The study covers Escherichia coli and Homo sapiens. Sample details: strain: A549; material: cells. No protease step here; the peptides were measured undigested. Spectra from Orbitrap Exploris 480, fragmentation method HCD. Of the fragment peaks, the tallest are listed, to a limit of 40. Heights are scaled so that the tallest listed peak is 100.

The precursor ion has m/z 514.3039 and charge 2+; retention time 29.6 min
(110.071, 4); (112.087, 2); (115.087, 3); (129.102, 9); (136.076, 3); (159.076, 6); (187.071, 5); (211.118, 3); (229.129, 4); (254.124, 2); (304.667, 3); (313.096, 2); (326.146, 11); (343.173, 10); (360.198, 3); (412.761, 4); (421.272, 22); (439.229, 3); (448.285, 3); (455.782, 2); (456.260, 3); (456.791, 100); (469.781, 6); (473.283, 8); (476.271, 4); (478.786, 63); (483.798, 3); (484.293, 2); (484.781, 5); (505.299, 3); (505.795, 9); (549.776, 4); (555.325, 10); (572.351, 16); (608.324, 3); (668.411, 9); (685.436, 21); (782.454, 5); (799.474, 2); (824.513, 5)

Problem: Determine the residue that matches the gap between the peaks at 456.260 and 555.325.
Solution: The difference is 99.065, which corresponds to valine (V), residue mass 99.068.

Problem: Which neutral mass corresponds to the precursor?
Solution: 1026.593 Da = 2 × (m/z − 1.00728).

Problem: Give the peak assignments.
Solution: 360.20 is y3 +NRA; 473.28 is y4 +I; 572.35 is y5 +V; 685.44 is y6 +I; 421.27 is y7^2 +R; 456.79 is y8^2 +A; 187.07 is b2 +DA; 343.17 is b3 +R; 456.26 is b4 +I; 555.33 is b5 +V; 668.41 is b6 +I; 782.45 is b7 +N; 469.78 is b8^2 +R; 229.13 is y2-NH3; 824.51 is y7-NH3; 412.76 is y7-NH3^2; 326.15 is b3-NH3; 439.23 is b4-NH3; 159.08 is a2; 505.30 is precursor-H2O^2; 505.80 is precursor-NH3^2; 112.09 is immonium R-NH3

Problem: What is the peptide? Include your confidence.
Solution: DARIVINRA
Match confidence: confident, 99%